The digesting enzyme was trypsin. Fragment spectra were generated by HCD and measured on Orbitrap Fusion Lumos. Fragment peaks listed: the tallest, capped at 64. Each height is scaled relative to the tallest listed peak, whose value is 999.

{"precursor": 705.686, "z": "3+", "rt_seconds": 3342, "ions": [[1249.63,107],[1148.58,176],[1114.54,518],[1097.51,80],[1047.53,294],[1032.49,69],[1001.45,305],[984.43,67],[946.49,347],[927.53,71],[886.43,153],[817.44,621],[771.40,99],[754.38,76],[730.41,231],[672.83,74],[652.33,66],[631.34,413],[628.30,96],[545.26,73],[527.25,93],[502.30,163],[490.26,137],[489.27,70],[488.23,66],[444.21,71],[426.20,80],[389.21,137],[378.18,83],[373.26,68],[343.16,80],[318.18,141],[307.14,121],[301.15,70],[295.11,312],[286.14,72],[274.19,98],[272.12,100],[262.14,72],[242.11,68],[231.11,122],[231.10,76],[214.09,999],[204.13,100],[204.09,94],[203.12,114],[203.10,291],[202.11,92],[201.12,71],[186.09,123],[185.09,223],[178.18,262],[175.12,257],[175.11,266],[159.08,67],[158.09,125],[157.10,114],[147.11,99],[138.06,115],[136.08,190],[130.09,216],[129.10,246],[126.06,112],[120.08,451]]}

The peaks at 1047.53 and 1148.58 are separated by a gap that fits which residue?
The difference is 101.05, which corresponds to threonine (T), residue mass 101.05.

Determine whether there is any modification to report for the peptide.
None to report.

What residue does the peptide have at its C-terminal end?
R (arginine).

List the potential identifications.
TTSTATTTTTTTESVEEVVR (0.99)

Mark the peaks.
{"175.12": "y(1)", "274.19": "y(2)", "373.26": "y(3)", "502.30": "y(4)", "631.34": "y(5)", "730.41": "y(6)", "817.44": "y(7)", "946.49": "y(8)", "1047.53": "y(9)", "1148.58": "y(10)", "1249.63": "y(11)", "203.10": "b(2)", "158.09": "y(1)-NH3", "185.09": "b(2)-H2O", "272.12": "b(3)-H2O", "444.21": "b(5)-H2O", "545.26": "b(6)-H2O", "175.11": "a(2)", "262.14": "a(3)"}

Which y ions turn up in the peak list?
y1, y2, y3, y4, y5, y6, y7, y8, y9, y10 and y11.

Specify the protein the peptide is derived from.
Amyloid-beta precursor protein (App, P12023, Mus musculus), residues 269 to 288.